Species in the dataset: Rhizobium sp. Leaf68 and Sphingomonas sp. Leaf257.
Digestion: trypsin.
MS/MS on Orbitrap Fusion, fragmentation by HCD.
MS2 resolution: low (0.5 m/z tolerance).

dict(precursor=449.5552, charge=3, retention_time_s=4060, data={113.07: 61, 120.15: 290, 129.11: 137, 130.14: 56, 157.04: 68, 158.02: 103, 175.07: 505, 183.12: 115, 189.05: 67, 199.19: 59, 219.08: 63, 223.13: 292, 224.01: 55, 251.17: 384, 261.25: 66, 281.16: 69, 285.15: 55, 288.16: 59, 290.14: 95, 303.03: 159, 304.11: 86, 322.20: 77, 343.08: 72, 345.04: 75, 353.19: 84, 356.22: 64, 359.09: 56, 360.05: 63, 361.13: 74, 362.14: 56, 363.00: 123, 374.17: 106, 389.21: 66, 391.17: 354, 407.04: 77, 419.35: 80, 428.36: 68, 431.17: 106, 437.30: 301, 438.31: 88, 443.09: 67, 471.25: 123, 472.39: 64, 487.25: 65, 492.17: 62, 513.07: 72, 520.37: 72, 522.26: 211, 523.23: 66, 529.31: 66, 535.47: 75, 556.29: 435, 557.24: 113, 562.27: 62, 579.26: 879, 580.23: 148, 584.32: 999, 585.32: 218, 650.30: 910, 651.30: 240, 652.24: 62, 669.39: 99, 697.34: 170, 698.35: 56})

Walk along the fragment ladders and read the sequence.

Precursor (3+) at m/z 449.5552: neutral mass 1345.644 Da.

y ions: C-terminus first, starting mass water plus a proton (19.018):
y1 175.07: +156.05 = R
y2 290.14: +115.07 = D
y3 391.17: +101.03 = T
y4 522.26: +131.09 = M
y5 579.26: +57.00 = G
y6 650.30: +71.04 = A
MH+ minus the last y ion: 696.35 = an unresolved gap

b series read N-terminus first; origin at a proton (1.007):
b2 251.17: +250.16 = tentatively H + L/I, or S + Y, order unknown
b3 322.20: +71.03 = A
b4 437.30: +115.10 = D
b5 584.32: +147.02 = F
b6 697.34: +113.02 = L/I

So far the sequence reads (250.16 Da)ADFLAGMTDR, with masses in place of the unread parts. L is written for L/I.

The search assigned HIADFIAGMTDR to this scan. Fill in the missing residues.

Gap 250.16 -> HI (250.143)
Calculated mass 1345.645 Da; observed 1345.644 Da.

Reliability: 0.99
Interpreted peaks:
m/z 175.07: y1
m/z 290.14: y2
m/z 391.17: y3
m/z 522.26: y4
m/z 579.26: y5
m/z 650.30: y6
m/z 251.17: b2
m/z 322.20: b3
m/z 437.30: b4
m/z 584.32: b5
m/z 697.34: b6
m/z 529.31: b10²⁺
m/z 158.02: y1-NH3
m/z 374.17: y3-NH3
m/z 562.27: y5-NH3
m/z 223.13: a2
m/z 556.29: a5
m/z 120.15: F immonium
m/z 438.31: b4 isotope
m/z 523.23: y4 isotope
m/z 580.23: y5 isotope
m/z 585.32: b5 isotope
m/z 651.30: y6 isotope
m/z 698.35: b6 isotope